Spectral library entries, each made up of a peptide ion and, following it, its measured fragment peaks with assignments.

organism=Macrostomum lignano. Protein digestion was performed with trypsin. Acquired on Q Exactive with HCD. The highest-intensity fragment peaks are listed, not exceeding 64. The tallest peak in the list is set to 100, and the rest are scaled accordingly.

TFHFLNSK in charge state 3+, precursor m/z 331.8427
m/z 101.071 (I 16.8)
m/z 103.055 (I 3.7)
m/z 106.032 (I 8.8)
m/z 110.072 (I 81.3) immonium H
m/z 115.022 (I 6.0)
m/z 116.071 (I 4.0)
m/z 120.081 (I 100.0) immonium F
m/z 121.065 (I 3.9)
m/z 129.102 (I 57.1) y1-H2O
m/z 130.065 (I 6.9)
m/z 130.086 (I 27.4) y1-NH3
m/z 136.076 (I 4.5)
m/z 138.066 (I 4.9)
m/z 141.102 (I 4.5)
m/z 143.118 (I 8.3)
m/z 147.113 (I 37.5) y1
m/z 149.023 (I 31.5)
m/z 160.042 (I 4.7)
m/z 166.061 (I 26.9)
m/z 167.034 (I 17.5)
m/z 169.086 (I 7.1)
m/z 173.128 (I 3.9)
m/z 174.087 (I 4.4) internal NS-CO
m/z 175.119 (I 13.6)
m/z 176.020 (I 4.2)
m/z 176.989 (I 5.1)
m/z 178.053 (I 12.6)
m/z 197.128 (I 16.8)
m/z 199.108 (I 4.3)
m/z 202.082 (I 5.3) internal NS
m/z 203.118 (I 4.5)
m/z 210.025 (I 4.2)
m/z 212.118 (I 17.6)
m/z 215.128 (I 21.6)
m/z 216.134 (I 10.1) y2-H2O
m/z 221.128 (I 8.5) a2
m/z 223.064 (I 6.2)
m/z 228.159 (I 14.2)
m/z 233.164 (I 9.8) internal FL-CO
m/z 234.144 (I 37.2) y2
m/z 237.160 (I 13.8)
m/z 257.139 (I 35.4) internal FH-CO
m/z 261.160 (I 9.3) internal FL
m/z 268.108 (I 23.2)
m/z 276.166 (I 14.5)
m/z 283.119 (I 5.2)
m/z 284.178 (I 4.0)
m/z 285.134 (I 83.5) internal FH
m/z 313.151 (I 4.7)
m/z 313.212 (I 4.1)
m/z 330.177 (I 4.4) y3-H2O
m/z 348.187 (I 29.4) y3
m/z 368.171 (I 15.5) b3-H2O
m/z 373.203 (I 38.4) y6 2+
m/z 375.203 (I 4.4) internal FLN
m/z 380.208 (I 6.1)
m/z 386.181 (I 14.0) b3
m/z 412.777 (I 5.3)
m/z 432.203 (I 18.8) internal FHF
m/z 446.737 (I 7.0) y7 2+
m/z 461.272 (I 12.7) y4
m/z 515.239 (I 4.5) b4-H2O
m/z 591.313 (I 4.6) y5-NH3
m/z 608.340 (I 32.7) y5
Probability correct: 99%

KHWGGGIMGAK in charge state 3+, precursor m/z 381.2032
m/z 101.072 (I 10.1)
m/z 102.055 (I 8.3)
m/z 104.053 (I 30.2) immonium M
m/z 110.072 (I 48.9) immonium H
m/z 116.071 (I 4.0)
m/z 120.081 (I 14.5)
m/z 127.050 (I 6.2)
m/z 129.066 (I 9.8)
m/z 129.103 (I 99.1) y1-H2O
m/z 130.065 (I 19.7)
m/z 130.087 (I 44.6) y1-NH3
m/z 136.076 (I 11.0)
m/z 143.118 (I 17.8)
m/z 144.066 (I 14.9)
m/z 147.113 (I 62.4) y1
m/z 157.134 (I 27.1)
m/z 159.092 (I 25.5) immonium W
m/z 170.060 (I 15.2)
m/z 173.129 (I 100.0)
m/z 175.119 (I 23.4)
m/z 183.112 (I 4.1)
m/z 185.128 (I 10.5)
m/z 187.144 (I 9.3)
m/z 189.069 (I 8.8)
m/z 189.087 (I 9.2)
m/z 195.087 (I 4.1)
m/z 197.128 (I 6.6)
m/z 200.140 (I 17.3) y2-H2O
m/z 201.087 (I 7.4)
m/z 201.124 (I 27.5) y2-NH3
m/z 209.072 (I 25.2)
m/z 209.084 (I 42.6)
m/z 215.139 (I 4.0)
m/z 218.150 (I 34.3) y2
m/z 226.118 (I 9.3)
m/z 228.134 (I 7.3) internal GGI
m/z 231.125 (I 16.6)
m/z 234.145 (I 8.0)
m/z 244.129 (I 8.1)
m/z 249.135 (I 15.5) b2-NH3
m/z 257.161 (I 6.5) y3-H2O
m/z 261.156 (I 20.8)
m/z 266.161 (I 8.7) b2
m/z 275.172 (I 42.3) y3
m/z 285.134 (I 3.9)
m/z 288.204 (I 5.8)
m/z 331.209 (I 4.1)
m/z 354.701 (I 6.9)
m/z 355.208 (I 8.6)
m/z 374.241 (I 13.9)
m/z 406.213 (I 45.5) y4
m/z 456.257 (I 7.9)
m/z 462.249 (I 4.2)
m/z 489.266 (I 7.6)
m/z 495.208 (I 6.7)
m/z 539.331 (I 7.8)
m/z 560.304 (I 32.6)
m/z 576.309 (I 13.6)
m/z 606.277 (I 15.2) b6-NH3
m/z 623.306 (I 12.2) b6
m/z 633.374 (I 4.0)
m/z 647.344 (I 20.6)
m/z 690.360 (I 3.9) y8
m/z 699.359 (I 7.8)
Probability correct: 99%